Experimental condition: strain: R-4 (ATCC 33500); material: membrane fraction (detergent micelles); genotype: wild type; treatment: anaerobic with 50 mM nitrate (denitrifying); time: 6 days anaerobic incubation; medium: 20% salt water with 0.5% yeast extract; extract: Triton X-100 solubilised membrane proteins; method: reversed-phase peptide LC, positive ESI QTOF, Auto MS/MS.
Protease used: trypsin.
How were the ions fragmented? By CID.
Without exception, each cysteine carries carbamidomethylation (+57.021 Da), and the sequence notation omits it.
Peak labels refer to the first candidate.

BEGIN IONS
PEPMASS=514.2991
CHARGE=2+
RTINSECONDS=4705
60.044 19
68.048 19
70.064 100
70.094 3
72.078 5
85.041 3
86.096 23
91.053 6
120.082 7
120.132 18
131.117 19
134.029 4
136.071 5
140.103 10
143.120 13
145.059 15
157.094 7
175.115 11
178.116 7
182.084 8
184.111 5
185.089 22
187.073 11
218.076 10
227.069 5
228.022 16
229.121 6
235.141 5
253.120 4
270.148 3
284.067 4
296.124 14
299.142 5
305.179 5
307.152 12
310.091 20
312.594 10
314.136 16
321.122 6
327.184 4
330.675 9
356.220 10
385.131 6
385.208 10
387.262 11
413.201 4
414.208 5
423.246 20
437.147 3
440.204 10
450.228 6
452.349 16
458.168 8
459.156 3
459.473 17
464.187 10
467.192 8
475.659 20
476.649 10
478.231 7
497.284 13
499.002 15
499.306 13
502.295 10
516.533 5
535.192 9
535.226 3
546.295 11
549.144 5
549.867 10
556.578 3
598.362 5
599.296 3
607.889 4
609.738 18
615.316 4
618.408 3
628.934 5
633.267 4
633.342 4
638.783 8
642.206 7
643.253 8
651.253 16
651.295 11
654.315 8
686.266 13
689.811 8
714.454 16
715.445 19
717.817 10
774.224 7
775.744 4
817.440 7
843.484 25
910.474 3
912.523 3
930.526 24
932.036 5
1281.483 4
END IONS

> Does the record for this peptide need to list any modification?
No modification to report.

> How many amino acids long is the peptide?
9 residues.

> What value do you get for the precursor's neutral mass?
1026.584 Da, where the mass equals 2 times (m/z − 1.00728).

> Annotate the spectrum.
y4 = 502.30; y6 = 714.45; y7 = 843.48; y8 = 930.53; b2 = 185.09; b3 = 314.14; b4 = 413.20; y5-NH3 = 598.36; y8-H2O = 912.52; b3-H2O = 296.12; a2 = 157.09; a4 = 385.21; imm. S = 60.04; imm. P = 70.06; imm. V = 72.08; imm. L/I = 86.10

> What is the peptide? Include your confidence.
PSEVLDLVR [0.90]

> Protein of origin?
ABC-type iron(III) transport system,substrate-binding protein (sfuA, I3R5I9), residues 155 to 163.

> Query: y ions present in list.
y4, y6, y7 and y8.

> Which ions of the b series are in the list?
b2, b3 and b4.

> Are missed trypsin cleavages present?
Zero missed sites.